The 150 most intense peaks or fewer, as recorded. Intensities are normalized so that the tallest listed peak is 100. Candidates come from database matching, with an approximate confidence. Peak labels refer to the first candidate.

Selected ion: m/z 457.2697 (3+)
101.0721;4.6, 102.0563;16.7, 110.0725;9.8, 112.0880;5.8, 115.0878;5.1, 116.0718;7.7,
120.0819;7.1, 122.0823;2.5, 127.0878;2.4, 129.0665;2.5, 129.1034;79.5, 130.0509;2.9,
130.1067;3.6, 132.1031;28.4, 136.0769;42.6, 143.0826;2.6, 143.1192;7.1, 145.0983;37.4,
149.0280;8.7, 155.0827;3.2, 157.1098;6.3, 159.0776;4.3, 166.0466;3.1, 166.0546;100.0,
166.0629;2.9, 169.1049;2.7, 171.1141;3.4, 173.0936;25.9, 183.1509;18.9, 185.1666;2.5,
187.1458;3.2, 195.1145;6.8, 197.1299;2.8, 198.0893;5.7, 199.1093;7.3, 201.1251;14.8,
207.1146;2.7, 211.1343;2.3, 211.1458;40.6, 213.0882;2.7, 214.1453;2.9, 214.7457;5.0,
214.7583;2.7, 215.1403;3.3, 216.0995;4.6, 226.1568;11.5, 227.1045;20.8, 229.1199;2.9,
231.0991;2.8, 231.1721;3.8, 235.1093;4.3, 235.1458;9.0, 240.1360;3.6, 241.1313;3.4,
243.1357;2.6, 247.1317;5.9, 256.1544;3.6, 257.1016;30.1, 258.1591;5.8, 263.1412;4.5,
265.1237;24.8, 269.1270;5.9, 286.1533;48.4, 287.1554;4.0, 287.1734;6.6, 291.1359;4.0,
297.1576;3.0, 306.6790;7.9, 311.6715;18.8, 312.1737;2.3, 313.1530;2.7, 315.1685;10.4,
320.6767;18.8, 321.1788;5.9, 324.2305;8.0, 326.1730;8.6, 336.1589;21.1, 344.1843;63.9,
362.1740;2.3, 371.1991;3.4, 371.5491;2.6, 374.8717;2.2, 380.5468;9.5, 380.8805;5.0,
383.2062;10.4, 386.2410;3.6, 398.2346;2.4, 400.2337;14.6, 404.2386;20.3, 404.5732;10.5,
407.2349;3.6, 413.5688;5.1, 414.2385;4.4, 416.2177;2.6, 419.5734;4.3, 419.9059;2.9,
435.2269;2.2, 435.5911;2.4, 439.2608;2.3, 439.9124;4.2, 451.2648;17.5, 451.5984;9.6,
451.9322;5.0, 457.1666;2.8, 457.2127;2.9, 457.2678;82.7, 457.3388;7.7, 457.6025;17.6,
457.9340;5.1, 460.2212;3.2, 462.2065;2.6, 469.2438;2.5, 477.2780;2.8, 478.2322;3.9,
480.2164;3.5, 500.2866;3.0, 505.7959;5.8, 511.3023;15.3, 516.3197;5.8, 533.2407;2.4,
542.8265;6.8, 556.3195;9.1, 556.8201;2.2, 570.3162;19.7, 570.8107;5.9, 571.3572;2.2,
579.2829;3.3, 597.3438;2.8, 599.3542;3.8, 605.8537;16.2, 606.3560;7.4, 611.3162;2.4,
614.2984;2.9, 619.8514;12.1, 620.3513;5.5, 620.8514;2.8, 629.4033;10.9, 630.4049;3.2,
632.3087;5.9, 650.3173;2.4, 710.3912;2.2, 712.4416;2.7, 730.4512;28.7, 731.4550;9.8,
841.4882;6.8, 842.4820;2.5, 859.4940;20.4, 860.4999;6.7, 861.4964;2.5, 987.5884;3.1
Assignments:
mz,ion
102.0563,imm E
112.0880,imm R-NH3
132.1031,y1
231.1721,y2
256.1544,b4++
258.1591,a2
269.1270,b2-NH3
286.1533,b2
287.1554,b2 isotope
311.6715,b5-H2O++
312.1737,b5-H2O++ isotope
320.6767,b5++
321.1788,b5++ isotope
326.1730,internal-ETL-H2O
344.1843,internal-ETL
371.1991,b6++
383.2062,b3
451.2648,p-H2O+++
451.5984,p-H2O+++ isotope
451.9322,p-H2O+++ 2nd isotope
457.2678,p+++
457.6025,p+++ isotope
457.9340,p+++ 2nd isotope
500.2866,internal-ETLR
505.7959,b8++
511.3023,b4
516.3197,y4
542.8265,y9++
570.3162,b9++
570.8107,b9++ isotope
619.8514,b10++
620.3513,b10++ isotope
620.8514,b10++ 2nd isotope
629.4033,y5
630.4049,y5 isotope
712.4416,y6-H2O
730.4512,y6
731.4550,y6 isotope
841.4882,y7-H2O
842.4820,y7-H2O isotope
859.4940,y7
860.4999,y7 isotope
861.4964,y7 2nd isotope
987.5884,y8
Peptide: REPKETLREVL (prob. 99%)
PTMs: none
Bonds covered: 9 of 10
From protein: Intraflagellar transport protein 56 (IFT56, A0AVF1)
Residues: 515-525
Organism: Homo sapiens
Order not shown by the fragments: R1-E2
Probably mixed in: TAYVGSAVM(ox) [z=2] - y1 166.0546, b2 173.0936, y2 265.1237, b3 336.1589, b4 435.2269, y5 480.2164, b6 579.2829, b7 650.3173

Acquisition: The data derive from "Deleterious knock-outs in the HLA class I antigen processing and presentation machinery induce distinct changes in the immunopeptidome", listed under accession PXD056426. The biological material was derived from Homo sapiens. Recorded for this sample: strain: HAP1; material: cultured cells; extract: HLA class I immunopeptides (W6/32 immunoprecipitation). No digest: the peptides were measured without adding a protease. Spectra were acquired by HCD fragmentation; the instrument was Q Exactive HF.